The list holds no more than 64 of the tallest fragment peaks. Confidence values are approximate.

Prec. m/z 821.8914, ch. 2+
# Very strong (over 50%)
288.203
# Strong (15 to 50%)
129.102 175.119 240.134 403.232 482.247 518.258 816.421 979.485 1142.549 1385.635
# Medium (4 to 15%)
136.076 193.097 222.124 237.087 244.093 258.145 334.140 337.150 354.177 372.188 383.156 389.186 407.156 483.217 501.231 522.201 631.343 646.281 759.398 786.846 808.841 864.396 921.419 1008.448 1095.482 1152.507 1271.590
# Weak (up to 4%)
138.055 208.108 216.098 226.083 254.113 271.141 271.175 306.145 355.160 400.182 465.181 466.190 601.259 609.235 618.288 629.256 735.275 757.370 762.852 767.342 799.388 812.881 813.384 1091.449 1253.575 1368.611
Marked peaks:
* 175.12 = y1 +R
* 288.20 = y2 +L
* 403.23 = y3 +D
* 518.26 = y4 +N[+0.9840]
* 631.34 = y5 +L
* 759.40 = y6 +Q
* 816.42 = y7 +G
* 979.49 = y8 +Y
* 1142.55 = y9 +Y
* 1271.59 = y10 +E
* 1385.64 = y11 +N
* 757.37 = y12^2 +K
* 258.15 = b2 +EK
* 372.19 = b3 +N
* 501.23 = b4 +E
* 271.18 = y2-NH3
* 799.39 = y7-NH3
* 1253.58 = y10-H2O
* 1368.61 = y11-NH3
* 240.13 = b2-H2O
* 354.18 = b3-H2O
* 355.16 = b3-NH3
* 483.22 = b4-H2O
* 646.28 = b5-H2O
* 812.88 = p-H2O^2
* 216.10 = int NE-CO
* 226.08 = int NE-H2O
* 244.09 = int NE
* 407.16 = int NEY
* 136.08 = imm(Y)
* 813.38 = p-H2O^2 M+1
Best match: EKNEYYGQLN[+0.9840]DLR 99%
Molecular formula: C71H107N19O26
Matched intensity: 66%
Precursor neutral mass: 1641.768 Da
Order not fixed by the main ion series: none

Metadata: Taxon: Drosophila melanogaster. Recorded for this sample: strain: w1118; material: ovary; genotype: wild type (control); time: 3-5 days old; treatment: Nxf3 immunoprecipitation; extract: anti-Nxf3 immunoprecipitate, on-bead trypsin digest. Proteins were digested with trypsin. MS2 spectra: HCD, acquired on Q Exactive HF.